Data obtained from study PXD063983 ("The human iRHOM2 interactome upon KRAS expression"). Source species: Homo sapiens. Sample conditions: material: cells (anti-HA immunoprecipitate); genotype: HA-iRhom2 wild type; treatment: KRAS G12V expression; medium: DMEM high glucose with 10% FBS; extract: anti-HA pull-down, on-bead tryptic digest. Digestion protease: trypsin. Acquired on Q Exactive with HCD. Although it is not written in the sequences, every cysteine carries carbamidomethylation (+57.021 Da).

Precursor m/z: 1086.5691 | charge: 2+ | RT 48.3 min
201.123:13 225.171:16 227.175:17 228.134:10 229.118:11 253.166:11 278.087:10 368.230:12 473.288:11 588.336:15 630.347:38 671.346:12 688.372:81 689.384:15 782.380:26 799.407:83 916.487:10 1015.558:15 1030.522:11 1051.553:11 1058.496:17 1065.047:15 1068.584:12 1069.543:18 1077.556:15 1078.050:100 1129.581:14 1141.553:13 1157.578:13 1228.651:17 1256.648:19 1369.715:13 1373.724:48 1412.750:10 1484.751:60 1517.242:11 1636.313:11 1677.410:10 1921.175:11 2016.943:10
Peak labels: 201.12: int. LD-CO, 228.13: int. LN, 229.12: int. LD, 253.17: b(2)-NH3, 473.29: y(4), 671.35: y(6)-NH3, 688.37: y(6), 782.38: b(7)-NH3, 799.41: b(7), 916.49: y(8), 1015.56: y(9), 1058.50: b(9), 1077.56: prec-H2O++, 1078.05: prec-NH3++, 1129.58: a(10), 1157.58: b(10), 1228.65: a(11), 1256.65: b(11), 1369.72: b(12), 1373.72: y(12), 1484.75: b(13)
Peptide: RLTQNADCVVVLDNTALNR
Probability: 90%
Monoisotopic mass: 2171.1117 Da
Matched intensity: 69%
Bonds covered: 7 of 18
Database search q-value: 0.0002
Observed mass: 2171.124 Da
Order taken from the database: R1-D7, C8-V9, N14-T15, A16-R19